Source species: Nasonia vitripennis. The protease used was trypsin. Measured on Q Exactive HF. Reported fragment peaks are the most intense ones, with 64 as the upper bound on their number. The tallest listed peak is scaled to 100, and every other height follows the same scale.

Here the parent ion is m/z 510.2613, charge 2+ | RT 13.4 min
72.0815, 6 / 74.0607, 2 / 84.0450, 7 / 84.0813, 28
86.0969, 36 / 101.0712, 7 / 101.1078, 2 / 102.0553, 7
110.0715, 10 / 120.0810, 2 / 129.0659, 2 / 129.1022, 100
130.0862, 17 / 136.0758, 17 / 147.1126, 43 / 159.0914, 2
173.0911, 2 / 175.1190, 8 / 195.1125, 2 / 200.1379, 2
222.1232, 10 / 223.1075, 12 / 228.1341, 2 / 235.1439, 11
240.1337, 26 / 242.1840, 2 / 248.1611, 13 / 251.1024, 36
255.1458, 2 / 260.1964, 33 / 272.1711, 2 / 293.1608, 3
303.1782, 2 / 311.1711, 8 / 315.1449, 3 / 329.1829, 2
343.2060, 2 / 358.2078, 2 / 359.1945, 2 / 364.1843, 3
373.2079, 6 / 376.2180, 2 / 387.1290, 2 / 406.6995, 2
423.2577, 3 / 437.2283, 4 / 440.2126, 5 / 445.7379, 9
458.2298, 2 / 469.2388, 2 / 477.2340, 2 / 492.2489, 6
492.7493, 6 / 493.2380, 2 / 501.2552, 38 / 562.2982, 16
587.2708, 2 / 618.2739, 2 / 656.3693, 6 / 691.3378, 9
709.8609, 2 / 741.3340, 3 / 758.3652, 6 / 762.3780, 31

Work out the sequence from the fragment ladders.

The precursor at m/z 510.2613, charge 2+, has a neutral mass of 1018.508 Da.

Here is the y series, read from the C-terminus and starting from water plus a proton (19.018):
y1 147.1126: +128.0948 = K
y2 248.1611: +101.0485 = T
y3 376.2180: +128.0569 = Q
y4 562.2982: +186.0802 = W
y5 691.3378: +129.0396 = E
y6 762.3780: +71.0402 = A
Remaining mass between the last y ion and MH+: 257.14 = maybe E + K, or R + T; order not shown

b ladder as read from the N-terminus, with a proton (1.007) as the base:
b 329.1829: +328.1756 = an unread stretch
b 458.2298: +129.0469 = E

Reading, N- to C-terminus: <gap 257.14>AEWQTK (unresolved stretches are given as masses).

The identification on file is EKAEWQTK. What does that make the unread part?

257.14 Da is EK, whose residues add up to 257.138.
Whole peptide: calculated 1018.508 Da, measured 1018.508.

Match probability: 99%
Peak identities: 74.0607 imm T, 84.0450 imm E-H2O, 84.0813 imm K-NH3, 101.0712 imm Q, 101.1078 imm K, 102.0553 a1+, 129.1022 y1-H2O+, 130.0862 y1-NH3+, 147.1126 y1+, 159.0914 imm W, 240.1337 b2-H2O+, 248.1611 y2+, 311.1711 b3-H2O+, 329.1829 b3+, 358.2078 y3-H2O+, 359.1945 y3-NH3+, 376.2180 y3+, 437.2283 y7-NH3++, 440.2126 b4-H2O+, 445.7379 y7++, 458.2298 b4+, 501.2552 parent-H2O++, 562.2982 y4+, 691.3378 y5+, 762.3780 y6+